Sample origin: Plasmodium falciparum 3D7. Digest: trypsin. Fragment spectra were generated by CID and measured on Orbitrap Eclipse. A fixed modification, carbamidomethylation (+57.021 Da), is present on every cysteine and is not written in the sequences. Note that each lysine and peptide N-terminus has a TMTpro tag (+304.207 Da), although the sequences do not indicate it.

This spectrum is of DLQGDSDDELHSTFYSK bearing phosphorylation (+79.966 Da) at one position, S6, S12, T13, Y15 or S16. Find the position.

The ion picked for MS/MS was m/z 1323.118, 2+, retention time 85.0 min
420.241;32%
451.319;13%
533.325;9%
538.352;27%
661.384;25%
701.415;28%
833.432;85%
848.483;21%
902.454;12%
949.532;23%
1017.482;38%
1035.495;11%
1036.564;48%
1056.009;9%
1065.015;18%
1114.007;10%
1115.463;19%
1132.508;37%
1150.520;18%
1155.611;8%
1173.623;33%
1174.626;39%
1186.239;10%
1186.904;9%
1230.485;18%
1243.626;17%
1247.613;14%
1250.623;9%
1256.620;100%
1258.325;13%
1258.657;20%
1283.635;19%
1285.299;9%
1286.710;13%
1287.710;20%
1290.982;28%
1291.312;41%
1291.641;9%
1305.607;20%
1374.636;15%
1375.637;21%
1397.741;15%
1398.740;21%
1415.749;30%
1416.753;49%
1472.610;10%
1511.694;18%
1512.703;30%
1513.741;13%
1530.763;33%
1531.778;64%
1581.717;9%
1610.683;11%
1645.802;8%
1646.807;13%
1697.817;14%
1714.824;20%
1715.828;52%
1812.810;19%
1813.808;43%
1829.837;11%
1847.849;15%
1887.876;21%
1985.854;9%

A fit to y6 at 1036.564, y7 at 1173.623 and y10 at 1530.763 is obtained with S6 and not with S12. Compatible with y6 at 1036.564, y7 at 1173.623 and y10 at 1530.763: S6. Not compatible: T13. Looking at y6 at 1036.564, y7 at 1173.623 and y10 at 1530.763, the match is with S6, not with Y15. The modification sits at S6, so the peptide is DLQGDS[Phospho]DDELHSTFYSK.

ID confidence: firm
Fragment annotation: b5 = 833.43, y9 iso1 = 1416.75, y6 = 1036.56, y7 iso1 = 1174.63, b7-H3PO4 = 1017.48, b8-H3PO4 = 1132.51, y7 = 1173.62, y10 = 1530.76, b1 = 420.24, y9 = 1415.75, b11-H3PO4 iso1 = 1512.70, y3 = 701.42, y2 = 538.35, b3 = 661.38, y5 = 949.53, b10-H3PO4 iso1 = 1375.64, y9-H2O iso1 = 1398.74, y4 = 848.48, y8 iso1 = 1287.71, y12-H3PO4 = 1714.82, b7 = 1115.46, y12 = 1812.81, b11-H3PO4 = 1511.69, b8 = 1230.49, y9-H2O = 1397.74, b10-H3PO4 = 1374.64, y1 = 451.32, y8 = 1286.71, y10-NH3 = 1513.74, y11 iso1 = 1646.81, b6-H3PO4 = 902.45, y13-H3PO4 = 1829.84, b10 = 1472.61, b2 = 533.33, y11 = 1645.80, y7-H2O = 1155.61